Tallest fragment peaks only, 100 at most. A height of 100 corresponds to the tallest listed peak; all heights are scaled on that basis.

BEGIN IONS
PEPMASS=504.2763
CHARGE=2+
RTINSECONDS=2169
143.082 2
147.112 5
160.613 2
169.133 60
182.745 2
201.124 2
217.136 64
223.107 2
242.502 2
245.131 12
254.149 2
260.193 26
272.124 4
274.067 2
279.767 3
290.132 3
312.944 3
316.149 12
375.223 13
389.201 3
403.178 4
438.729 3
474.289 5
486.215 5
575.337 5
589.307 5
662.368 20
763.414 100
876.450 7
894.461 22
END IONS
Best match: IMTSTVDIK
ID confidence: almost certain, 99%
Lower-ranked matches: none close
Modifications: none; Formula: C43H78N10O15S; Error: +1.2 ppm; Share of listed intensity explained: 78%; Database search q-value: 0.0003
Ion assignments:
- y7, 763.414
- a2, 217.136
- y2, 260.193
- y8, 894.461
- y6, 662.368
- y3, 375.223
- b2, 245.131
- internal TVD, 316.149
- y8-H2O, 876.450
- y1, 147.112
- y5, 575.337
- y4, 474.289
- internal STVD, 403.178
- internal TST-H2O, 272.124
- y8-H2O^2, 438.729
- internal TSTV, 389.201
- internal TST, 290.132
- internal TV, 201.124

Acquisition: The material is from Arabidopsis thaliana. Digestion enzyme: trypsin.